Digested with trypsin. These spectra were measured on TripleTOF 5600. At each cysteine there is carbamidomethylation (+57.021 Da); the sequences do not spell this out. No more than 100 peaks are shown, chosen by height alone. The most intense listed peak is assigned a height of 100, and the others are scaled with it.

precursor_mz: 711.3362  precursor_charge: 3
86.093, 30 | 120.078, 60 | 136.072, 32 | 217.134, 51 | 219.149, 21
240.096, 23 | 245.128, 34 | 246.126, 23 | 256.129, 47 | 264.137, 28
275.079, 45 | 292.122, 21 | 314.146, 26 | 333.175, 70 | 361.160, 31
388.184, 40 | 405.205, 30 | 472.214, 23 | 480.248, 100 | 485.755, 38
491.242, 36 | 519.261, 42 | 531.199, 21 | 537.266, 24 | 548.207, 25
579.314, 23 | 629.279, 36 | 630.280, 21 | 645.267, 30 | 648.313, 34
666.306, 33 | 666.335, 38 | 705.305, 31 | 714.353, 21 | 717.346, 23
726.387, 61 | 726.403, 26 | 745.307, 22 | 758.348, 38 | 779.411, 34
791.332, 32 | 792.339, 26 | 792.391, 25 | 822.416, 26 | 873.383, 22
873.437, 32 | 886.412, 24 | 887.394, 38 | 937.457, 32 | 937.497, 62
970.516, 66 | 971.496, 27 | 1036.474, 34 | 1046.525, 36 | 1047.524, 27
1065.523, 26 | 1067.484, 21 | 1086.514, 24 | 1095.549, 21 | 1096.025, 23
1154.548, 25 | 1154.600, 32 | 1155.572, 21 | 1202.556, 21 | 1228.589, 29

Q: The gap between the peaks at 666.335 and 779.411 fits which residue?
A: A gap of 113.076 fits leucine or isoleucine (L/I), residue mass 113.084.

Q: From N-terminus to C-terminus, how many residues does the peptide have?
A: 17 residues in total.

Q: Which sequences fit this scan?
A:
1. QYLDQQQYQSALFWADK (confidence 0.99)

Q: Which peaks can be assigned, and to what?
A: 333.175 -> y3, 519.261 -> y4, 666.335 -> y5, 779.411 -> y6, 937.497 -> y8, 1065.523 -> y9, 1228.589 -> y10, 405.205 -> b3, 1067.484 -> b8, 648.313 -> y5-H2O, 388.184 -> b3-NH3, 758.348 -> b6-H2O, 886.412 -> b7-H2O, 887.394 -> b7-NH3, 264.137 -> a2, 120.078 -> imm F

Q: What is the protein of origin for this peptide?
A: Cell division cycle protein 16 homolog (CDC16, Q13042), residues 12 to 28.

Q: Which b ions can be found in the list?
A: b3 and b8.

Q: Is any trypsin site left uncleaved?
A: None present.

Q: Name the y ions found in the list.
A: y3, y4, y5, y6, y8, y9 and y10.